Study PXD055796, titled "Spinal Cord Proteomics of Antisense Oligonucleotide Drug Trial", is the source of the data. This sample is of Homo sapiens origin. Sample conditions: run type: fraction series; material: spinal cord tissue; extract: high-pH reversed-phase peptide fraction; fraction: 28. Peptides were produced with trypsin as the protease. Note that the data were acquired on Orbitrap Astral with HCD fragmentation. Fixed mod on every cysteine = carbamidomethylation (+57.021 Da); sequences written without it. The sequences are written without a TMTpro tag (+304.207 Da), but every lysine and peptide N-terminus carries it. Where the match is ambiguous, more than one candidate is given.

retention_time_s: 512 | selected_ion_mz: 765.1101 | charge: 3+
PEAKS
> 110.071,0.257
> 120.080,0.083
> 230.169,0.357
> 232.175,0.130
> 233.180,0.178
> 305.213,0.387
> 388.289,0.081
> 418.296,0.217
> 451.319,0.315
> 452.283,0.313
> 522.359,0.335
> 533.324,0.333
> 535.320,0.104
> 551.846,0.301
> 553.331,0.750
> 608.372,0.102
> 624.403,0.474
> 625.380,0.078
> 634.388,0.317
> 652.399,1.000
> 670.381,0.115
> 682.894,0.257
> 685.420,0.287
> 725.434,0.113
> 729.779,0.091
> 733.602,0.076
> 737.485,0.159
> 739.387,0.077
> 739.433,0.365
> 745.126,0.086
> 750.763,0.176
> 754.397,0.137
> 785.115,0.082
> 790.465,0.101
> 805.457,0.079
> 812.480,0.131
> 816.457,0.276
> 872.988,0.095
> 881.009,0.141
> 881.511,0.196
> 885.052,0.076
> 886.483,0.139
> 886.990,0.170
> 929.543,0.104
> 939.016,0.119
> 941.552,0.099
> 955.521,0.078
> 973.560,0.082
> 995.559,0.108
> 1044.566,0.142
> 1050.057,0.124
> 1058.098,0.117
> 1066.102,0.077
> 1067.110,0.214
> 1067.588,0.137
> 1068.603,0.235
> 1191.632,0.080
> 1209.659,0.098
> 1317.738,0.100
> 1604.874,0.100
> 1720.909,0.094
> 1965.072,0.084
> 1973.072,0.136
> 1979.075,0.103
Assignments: tag ion 305.213, b7^2+ 739.433, y2 522.359, b2 533.324, y1 451.319, b4^2+ 551.846, y3 685.420, y4 816.457, b6^2+ 682.894, H immonium 110.071, b1 418.296, y9^2+ isotope 881.511, b9^2+ isotope 886.990, y6 1044.566, y9^2+ 881.009, b9^2+ 886.483, y8^2+ 812.480, b3 670.381, y5 929.543, F immonium 120.080, y7 1191.632, b5^2+ 625.380
Hits:
- LDHKFDLMYAK: near certain
Modifications: only the fixed ones | Molecular formula: C88[13C]21H172N18[15N]6O26S | Mass error: -1.6 ppm | Share of listed intensity explained: 39% | Bonds covered: 10 of 10 | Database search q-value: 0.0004 | Measured neutral mass: 2292.308 Da